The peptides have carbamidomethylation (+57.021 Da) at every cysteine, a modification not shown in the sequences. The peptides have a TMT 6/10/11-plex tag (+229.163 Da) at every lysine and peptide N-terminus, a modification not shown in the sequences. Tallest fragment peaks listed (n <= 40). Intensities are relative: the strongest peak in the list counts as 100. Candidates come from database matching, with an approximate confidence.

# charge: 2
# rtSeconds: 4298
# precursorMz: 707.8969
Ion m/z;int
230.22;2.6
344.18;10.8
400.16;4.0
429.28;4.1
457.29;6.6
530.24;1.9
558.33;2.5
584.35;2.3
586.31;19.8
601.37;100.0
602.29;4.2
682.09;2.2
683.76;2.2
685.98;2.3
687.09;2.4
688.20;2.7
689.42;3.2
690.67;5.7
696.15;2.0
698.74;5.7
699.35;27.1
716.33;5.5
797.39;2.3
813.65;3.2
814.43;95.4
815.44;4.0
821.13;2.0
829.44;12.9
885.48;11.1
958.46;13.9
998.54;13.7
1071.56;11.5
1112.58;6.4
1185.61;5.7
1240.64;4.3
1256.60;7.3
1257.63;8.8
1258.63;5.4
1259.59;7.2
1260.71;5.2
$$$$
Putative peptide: NLEIDALNQR
Probability: 99%
PTMs: only the fixed ones
Theoretical neutral mass: 1413.7779 Da
Precursor error: +1.0 ppm
Explained intensity: 77%
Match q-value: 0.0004
From protein: Pericentrin (PCNT, O95613)
Taxon: Homo sapiens
Order not shown by the fragments: none
Annotated peaks: b1 = 344.18, y3-NH3 = 400.16, a2 = 429.28, b2 = 457.29, y4 = 530.24, a3 = 558.33, y5-NH3 = 584.35, b3 = 586.31, y5 = 601.37, y5 isotope = 602.29, y6 = 716.33, b5-NH3 = 797.39, b5 = 814.43, b5 isotope = 815.44, y7 = 829.44, b6 = 885.48, y8 = 958.46, b7 = 998.54, y9 = 1071.56, b8 = 1112.58, b9 = 1240.64

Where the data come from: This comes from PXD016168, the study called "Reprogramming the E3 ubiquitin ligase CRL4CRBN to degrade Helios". Sample: Homo sapiens. Recorded for this sample: run type: fraction series; strain: Jurkat; material: cells; health: T-cell acute lymphoblastic leukemia cell line; time: 4 hours; tmt channels: vehicle (DMSO) x3, ALV1 1 µM, ALV2 1 µM; fraction: 2. The digestion used trypsin. Mass spectrometer Orbitrap Fusion Lumos, fragmentation CID. Expect fragment mass errors of up to 0.5 m/z.